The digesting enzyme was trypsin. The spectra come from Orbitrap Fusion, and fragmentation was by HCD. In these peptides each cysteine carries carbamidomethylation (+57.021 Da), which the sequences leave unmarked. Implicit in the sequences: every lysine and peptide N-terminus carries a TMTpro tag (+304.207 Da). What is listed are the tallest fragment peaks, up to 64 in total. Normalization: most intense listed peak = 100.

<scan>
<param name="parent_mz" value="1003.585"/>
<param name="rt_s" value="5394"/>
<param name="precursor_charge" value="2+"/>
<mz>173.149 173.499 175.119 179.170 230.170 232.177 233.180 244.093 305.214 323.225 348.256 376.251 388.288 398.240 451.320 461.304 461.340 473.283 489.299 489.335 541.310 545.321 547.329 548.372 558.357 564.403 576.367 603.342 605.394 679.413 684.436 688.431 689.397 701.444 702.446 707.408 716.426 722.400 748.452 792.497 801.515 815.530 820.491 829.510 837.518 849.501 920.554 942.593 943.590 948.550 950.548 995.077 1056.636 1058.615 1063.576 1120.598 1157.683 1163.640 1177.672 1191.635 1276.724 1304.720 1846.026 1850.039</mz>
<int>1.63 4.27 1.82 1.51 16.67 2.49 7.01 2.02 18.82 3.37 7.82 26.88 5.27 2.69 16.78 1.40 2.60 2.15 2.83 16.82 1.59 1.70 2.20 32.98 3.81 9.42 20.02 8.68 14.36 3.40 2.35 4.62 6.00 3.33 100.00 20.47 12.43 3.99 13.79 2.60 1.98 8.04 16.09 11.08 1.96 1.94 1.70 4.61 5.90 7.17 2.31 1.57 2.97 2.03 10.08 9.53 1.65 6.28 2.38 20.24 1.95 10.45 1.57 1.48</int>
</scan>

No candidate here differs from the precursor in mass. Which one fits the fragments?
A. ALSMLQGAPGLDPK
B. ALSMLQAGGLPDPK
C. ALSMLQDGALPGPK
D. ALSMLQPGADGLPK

The answer is C, ALSMLQDGALPGPK. b and y ions matched: 9 for A, 9 for B, 17 for C and 9 for D.

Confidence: 0.99
Peak identities: 244.09 -> internal QD, 305.21 -> tag ion, 348.26 -> a1, 376.25 -> b1, 451.32 -> y1, 461.34 -> a2, 489.34 -> b2, 548.37 -> y2, 558.36 -> b3-H2O, 576.37 -> b3, 605.39 -> y3, 679.41 -> a4, 684.44 -> y4-H2O, 689.40 -> b4-H2O, 702.45 -> y4, 707.41 -> b4, 792.50 -> a5, 815.53 -> y5, 820.49 -> b5, 920.55 -> a6, 943.59 -> y7, 948.55 -> b6, 995.08 -> precursor-NH3++, 1058.62 -> y8, 1063.58 -> b7, 1120.60 -> b8, 1163.64 -> a9, 1191.64 -> b9, 1276.72 -> a10, 1304.72 -> b10